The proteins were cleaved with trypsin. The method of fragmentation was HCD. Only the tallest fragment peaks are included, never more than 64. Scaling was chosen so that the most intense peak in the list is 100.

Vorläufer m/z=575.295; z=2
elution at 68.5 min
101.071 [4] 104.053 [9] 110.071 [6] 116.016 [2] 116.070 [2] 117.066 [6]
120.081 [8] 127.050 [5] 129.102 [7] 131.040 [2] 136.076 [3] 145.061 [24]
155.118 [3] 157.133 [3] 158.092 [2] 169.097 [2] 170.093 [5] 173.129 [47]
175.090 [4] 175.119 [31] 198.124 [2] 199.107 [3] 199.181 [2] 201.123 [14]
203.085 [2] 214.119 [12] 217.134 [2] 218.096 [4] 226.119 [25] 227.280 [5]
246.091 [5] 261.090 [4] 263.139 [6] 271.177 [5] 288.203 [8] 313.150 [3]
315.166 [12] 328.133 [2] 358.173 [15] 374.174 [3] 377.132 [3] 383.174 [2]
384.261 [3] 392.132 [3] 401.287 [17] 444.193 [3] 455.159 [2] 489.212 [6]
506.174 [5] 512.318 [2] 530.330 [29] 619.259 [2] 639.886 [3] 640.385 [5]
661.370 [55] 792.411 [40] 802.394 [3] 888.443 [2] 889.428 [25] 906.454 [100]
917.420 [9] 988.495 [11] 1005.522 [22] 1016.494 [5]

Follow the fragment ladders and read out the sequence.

The precursor m/z of 575.295 at charge 2+ translates to a neutral mass of 1148.575 Da.

y series, read from the C-terminus, beginning at water plus a proton (19.018):
y1 175.119: +156.101 = R
y2 288.203: +113.084 = L/I
y3 401.287: +113.084 = L/I
y4 530.330: +129.043 = E
y5 661.370: +131.040 = M
y6 792.411: +131.041 = M
y7 906.454: +114.043 = N
y8 1005.522: +99.068 = V
From: last y ion; to: whole peptide (MH+); difference: 144.06 = possibly G + S (order not shown)

b series from the N-terminal end, starting value H+ (1.007):
b 145.061: +144.054 = possibly G + S (order not shown)
b 358.173: +213.112 = possibly G + R, or N + V (order not shown)
b 489.212: +131.039 = M

Partial sequence: [144.054]VNMMELLR. Mass does not tell L from I, so L stands for either.

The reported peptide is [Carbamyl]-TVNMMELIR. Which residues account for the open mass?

- [Carbamyl]-T: calculated 144.053, observed 144.054
The whole peptide comes to 1148.568 Da, against 1148.575 measured.

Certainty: good
Interpreted peaks:
175.119  y1+
288.203  y2+
401.287  y3+
530.330  y4+
661.370  y5+
792.411  y6+
906.454  y7+
1005.522  y8+
145.061  b1+
358.173  b3+
489.212  b4+
158.092  y1-NH3+
271.177  y2-NH3+
384.261  y3-NH3+
512.318  y4-H2O+
888.443  y7-H2O+
889.428  y7-NH3+
988.495  y8-NH3+
226.119  b2-H2O+
117.066  a1+
214.119  int(VN)
218.096  int(NM-CO)
246.091  int(NM)
261.090  int(ME)
374.174  int(MEL)
377.132  int(NMM)
392.132  int(MME)
506.174  int(NMME)
104.053  immonium M